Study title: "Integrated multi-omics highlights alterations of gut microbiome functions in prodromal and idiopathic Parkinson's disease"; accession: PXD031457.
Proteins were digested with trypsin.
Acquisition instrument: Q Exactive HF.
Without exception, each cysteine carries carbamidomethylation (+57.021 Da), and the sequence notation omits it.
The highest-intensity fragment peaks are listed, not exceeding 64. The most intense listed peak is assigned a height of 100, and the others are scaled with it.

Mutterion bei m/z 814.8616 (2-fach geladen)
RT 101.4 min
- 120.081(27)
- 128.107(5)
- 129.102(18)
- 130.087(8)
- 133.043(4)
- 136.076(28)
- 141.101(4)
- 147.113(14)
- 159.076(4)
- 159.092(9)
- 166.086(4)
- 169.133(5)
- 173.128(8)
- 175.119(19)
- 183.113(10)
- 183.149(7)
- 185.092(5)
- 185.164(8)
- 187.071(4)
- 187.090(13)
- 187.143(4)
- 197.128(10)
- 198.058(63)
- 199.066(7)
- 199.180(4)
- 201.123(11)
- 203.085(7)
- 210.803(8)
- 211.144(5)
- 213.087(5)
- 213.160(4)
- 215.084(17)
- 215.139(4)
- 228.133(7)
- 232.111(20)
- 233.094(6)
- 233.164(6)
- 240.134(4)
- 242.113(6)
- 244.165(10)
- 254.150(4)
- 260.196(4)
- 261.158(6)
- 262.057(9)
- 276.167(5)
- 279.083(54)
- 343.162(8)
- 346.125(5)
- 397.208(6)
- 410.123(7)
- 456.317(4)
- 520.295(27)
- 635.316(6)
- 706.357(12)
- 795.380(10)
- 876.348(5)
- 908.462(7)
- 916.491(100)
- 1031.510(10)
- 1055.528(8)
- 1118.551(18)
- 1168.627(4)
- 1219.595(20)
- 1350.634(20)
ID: MM[Oxidation]MTSDPIADMLTR
Confidence: 0.75
Next best: M[Oxidation]MMTSDPIADMLTR (0.25)
Observed mass: 1627.709 Da
Annotated peaks under the best match: y8 = 916.491, b2 = 279.083, y4 = 520.295, y12 = 1350.634, y11 = 1219.595, y1 = 175.119, y10 = 1118.551, b2-CH4SO = 215.084, y6 = 706.357, y9 = 1031.510, b3 = 410.123, y5 = 635.316, int DPIA = 397.208, b3-CH4SO = 346.125, y2 = 276.167